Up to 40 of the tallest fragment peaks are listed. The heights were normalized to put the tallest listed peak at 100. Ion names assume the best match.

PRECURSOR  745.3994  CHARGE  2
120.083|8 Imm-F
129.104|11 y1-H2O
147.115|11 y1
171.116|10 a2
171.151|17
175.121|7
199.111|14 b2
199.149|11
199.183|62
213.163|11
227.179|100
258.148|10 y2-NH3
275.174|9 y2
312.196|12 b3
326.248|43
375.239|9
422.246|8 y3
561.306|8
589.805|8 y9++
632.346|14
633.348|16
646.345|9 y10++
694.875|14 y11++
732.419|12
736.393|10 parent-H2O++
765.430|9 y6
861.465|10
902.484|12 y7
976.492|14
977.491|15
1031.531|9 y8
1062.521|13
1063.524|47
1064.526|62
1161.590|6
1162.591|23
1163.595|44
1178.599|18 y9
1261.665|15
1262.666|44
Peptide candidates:
1) TPIFEHTELFQK	99%
Mods: none
Elemental formula: C70H104N16O20
Calculated monoisotopic mass: 1488.7613 Da
Intensity explained: 23%
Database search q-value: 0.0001
Taxon: Brochothrix thermosphacta
Measured neutral mass: 1488.784 Da
Probably mixed in: IIVVSDEVAADTVR [z=2] - y1 175.121, b2 227.179, b3 326.248, y3 375.239, y5 561.306, y6 632.346, y10 1062.521, y11 1161.590

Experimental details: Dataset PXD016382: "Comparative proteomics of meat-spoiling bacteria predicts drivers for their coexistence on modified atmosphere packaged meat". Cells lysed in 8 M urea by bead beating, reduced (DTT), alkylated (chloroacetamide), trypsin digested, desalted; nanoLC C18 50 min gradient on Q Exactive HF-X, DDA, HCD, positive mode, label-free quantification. Recorded for this sample: material: bacterial cells; medium: meat simulation medium; time: exponential growth phase. The digestion used trypsin. Which instrument and fragmentation? Q Exactive HF-X and HCD.